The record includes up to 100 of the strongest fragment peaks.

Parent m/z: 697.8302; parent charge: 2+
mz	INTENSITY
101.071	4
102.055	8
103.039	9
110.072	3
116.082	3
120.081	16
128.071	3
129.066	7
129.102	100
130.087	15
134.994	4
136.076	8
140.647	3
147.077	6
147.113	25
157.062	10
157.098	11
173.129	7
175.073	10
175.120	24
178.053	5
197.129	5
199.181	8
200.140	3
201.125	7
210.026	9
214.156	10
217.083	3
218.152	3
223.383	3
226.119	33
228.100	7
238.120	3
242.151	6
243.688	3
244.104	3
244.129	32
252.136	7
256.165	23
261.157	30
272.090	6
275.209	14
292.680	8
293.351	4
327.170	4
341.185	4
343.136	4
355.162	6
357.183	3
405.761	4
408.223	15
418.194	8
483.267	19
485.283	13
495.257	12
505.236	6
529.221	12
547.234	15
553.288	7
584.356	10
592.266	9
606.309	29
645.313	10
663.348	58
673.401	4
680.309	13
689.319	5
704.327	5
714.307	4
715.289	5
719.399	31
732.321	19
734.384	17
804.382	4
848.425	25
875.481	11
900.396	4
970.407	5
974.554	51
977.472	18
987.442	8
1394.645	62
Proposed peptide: SSDKENAPASFNK
Confidence: high
Runners-up: none found
Elemental formula: C58H91N17O23; Monoisotopic mass: 1393.6474 Da; Error: -1.1 ppm; Bond coverage: 10 of 12; Measured neutral mass: 1393.646 Da
Labelled peaks: 129.102 -> y1-H2O | 663.348 -> y6 | 244.129 -> y2-NH3 | 261.157 -> y2 | 147.113 -> y1 | 848.425 -> y8 | 732.321 -> b7 | 977.472 -> y9 | 734.384 -> y7 | 120.081 -> imm F | 408.223 -> y3 | 547.234 -> b5 | 130.087 -> y1-NH3 | 529.221 -> b5-H2O | 495.257 -> y4 | 157.062 -> b2-H2O | 645.313 -> y12-H2O++ | 175.073 -> b2 | 102.055 -> imm E | 987.442 -> b10 | 418.194 -> b4 | 553.288 -> y10++ | 147.077 -> a2 | 272.090 -> b3-H2O | 689.319 -> prec-NH3++ | 970.407 -> b10-NH3 | 715.289 -> b7-NH3 | 704.327 -> a7 | 714.307 -> b7-H2O | 327.170 -> int APAS

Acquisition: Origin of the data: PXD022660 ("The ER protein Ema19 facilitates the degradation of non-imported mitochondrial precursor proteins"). Organisms in this study: Chlamydomonas reinhardtii and Saccharomyces cerevisiae. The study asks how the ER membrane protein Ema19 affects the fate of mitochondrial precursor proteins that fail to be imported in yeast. The sample: material: cell lysate; medium: full medium with 2% glucose; extract: GFP-Trap co-immunoprecipitation, on-bead tryptic digest. Digest: trypsin. Run on Q Exactive HF. Fragment m/z values are singly charged equivalents where a charge could be assigned, and as recorded otherwise.